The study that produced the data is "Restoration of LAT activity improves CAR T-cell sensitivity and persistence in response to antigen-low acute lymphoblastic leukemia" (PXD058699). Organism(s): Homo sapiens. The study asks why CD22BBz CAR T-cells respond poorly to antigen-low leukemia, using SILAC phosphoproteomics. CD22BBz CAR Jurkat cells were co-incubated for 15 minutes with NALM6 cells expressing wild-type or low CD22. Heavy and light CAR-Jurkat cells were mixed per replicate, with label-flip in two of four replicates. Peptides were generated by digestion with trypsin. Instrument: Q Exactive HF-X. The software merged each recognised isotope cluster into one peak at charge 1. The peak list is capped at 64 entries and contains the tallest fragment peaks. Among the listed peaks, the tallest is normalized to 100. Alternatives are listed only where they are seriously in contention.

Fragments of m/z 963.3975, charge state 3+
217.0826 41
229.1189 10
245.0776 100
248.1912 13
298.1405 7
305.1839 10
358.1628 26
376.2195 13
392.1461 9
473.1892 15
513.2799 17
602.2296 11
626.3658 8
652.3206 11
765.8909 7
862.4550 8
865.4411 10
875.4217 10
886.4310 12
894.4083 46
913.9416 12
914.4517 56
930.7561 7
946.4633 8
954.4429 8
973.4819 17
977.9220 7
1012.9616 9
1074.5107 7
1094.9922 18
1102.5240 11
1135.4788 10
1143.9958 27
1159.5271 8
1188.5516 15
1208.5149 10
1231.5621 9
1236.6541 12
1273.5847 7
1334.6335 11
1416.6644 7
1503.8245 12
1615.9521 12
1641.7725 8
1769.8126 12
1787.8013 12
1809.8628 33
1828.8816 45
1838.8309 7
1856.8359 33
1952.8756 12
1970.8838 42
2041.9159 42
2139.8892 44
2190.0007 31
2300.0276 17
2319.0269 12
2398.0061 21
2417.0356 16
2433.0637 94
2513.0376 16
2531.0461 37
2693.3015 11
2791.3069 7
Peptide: DEIDEFANS(+79.97)PSEDKEESMEIHATGK, 99%
Molecular formula: C116H179N30O52PS
Theoretical neutral mass: 2887.1743 Da
Mass error: -1.3 ppm
Explained intensity: 65%
Bonds covered: 15 of 24
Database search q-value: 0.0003
Protein match: Chromodomain-helicase-DNA-binding protein 7 (CHD7, Q9P2D1)
Residues: 1866-1890
Species: Homo sapiens
Observed mass: 2887.171 Da
Stretches of unproven order: D1-E2, A7-N8, P10-K14, M18-E19, T23-K25
Labelled peaks:
- 305.1839: y3
- 376.2195: y4
- 513.2799: y5
- 626.3658: y6
- 886.4310: y8
- 973.4819: y9
- 1102.5240: y10
- 1231.5621: y11
- 1787.8013: y16
- 894.4083: y16++
- 977.9220: y17++
- 2139.8892: y19
- 1143.9958: y20++
- 1208.5149: y21++
- 2531.0461: y22
- 245.0776: b2
- 358.1628: b3
- 473.1892: b4
- 602.2296: b5
- 1769.8126: y16-H2O
- 1856.8359: y17-H3PO4
- 1970.8838: y18-H3PO4
- 2041.9159: y19-H3PO4
- 1094.9922: y20-H3PO4++
- 1135.4788: y20-NH3++
- 2398.0061: y21-H2O
- 1159.5271: y21-H3PO4++
- 2433.0637: y22-H3PO4
- 2513.0376: y22-H2O
- 1273.5847: y23-H3PO4++
- 217.0826: a2
- 930.7561: precursor-H3PO4+++
- 229.1189: int. ID
- 392.1461: int. DEF